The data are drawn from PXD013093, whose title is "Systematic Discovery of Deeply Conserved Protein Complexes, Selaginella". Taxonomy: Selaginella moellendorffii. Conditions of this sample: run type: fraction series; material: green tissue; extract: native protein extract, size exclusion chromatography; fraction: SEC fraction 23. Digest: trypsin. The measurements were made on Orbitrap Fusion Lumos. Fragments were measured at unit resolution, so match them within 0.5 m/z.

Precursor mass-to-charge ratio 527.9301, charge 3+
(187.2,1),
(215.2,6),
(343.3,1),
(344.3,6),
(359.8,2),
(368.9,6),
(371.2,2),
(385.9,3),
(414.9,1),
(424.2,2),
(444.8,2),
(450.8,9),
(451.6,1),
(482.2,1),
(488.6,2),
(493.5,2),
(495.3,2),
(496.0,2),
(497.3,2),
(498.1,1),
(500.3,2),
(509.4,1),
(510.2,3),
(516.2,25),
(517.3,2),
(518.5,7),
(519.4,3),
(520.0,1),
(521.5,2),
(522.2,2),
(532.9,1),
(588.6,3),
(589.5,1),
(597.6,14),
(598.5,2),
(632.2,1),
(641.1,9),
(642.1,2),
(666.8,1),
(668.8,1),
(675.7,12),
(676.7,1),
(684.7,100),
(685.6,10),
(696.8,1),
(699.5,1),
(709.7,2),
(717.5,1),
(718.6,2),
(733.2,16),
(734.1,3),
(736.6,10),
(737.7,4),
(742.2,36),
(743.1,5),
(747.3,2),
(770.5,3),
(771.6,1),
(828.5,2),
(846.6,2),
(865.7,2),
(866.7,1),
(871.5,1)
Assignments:
ion	m/z
y12++	684.7
y13++	742.2
y13-H2O++	733.2
y10++	597.6
y12-H2O++	675.7
y6	736.6
y11++ or b12-H2O++	641.1
y12-H2O+++	450.8
b5	518.5
y6++	368.9
b2	215.2
y6 isotope	737.7
b4-H2O	371.2
b8-H2O	828.5
precursor-H2O+++	522.2
Potential peptides:
1. VDSSEAQEPEIIHK 99%
Modifications: none
Monoisotopic mass: 1580.7682 Da
Precursor mass error: +0.2 ppm
Intensity explained: 66%
Backbone bonds with an ion: 5 of 13
Residues whose order the peaks leave open: A6-E8, P9-K14